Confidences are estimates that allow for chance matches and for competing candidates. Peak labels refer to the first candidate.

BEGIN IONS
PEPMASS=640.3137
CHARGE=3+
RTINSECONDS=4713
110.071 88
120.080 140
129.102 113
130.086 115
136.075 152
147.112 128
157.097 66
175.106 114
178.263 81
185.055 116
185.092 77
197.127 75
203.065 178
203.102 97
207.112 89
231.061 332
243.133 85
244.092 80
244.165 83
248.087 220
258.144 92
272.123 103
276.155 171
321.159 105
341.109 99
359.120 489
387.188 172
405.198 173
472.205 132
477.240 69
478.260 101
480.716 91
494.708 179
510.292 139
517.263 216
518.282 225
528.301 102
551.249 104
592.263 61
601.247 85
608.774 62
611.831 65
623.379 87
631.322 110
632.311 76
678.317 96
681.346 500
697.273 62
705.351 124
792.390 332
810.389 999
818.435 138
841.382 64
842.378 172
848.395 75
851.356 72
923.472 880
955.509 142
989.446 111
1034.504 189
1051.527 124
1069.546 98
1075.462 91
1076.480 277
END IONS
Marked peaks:
110.071: immonium H
477.240: y5
494.708: b9^2
551.249: b10^2
592.263: y6
611.831: y12^2
697.273: b6
705.351: y7
818.435: y8
851.356: b8
Rank 1: HSDDELPGHLLLDSGASR [90%]
Molecular formula: C80H127N25O30
Intensity explained: 9%
Backbone bonds with an ion: 7 of 17
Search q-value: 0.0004
Neutral mass: 1917.919 Da
Cleavage: one end was not made by the enzyme

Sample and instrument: Experimental condition: organism: Saccharomyces cerevisiae. Proteins were digested with trypsin. Fragmented using HCD.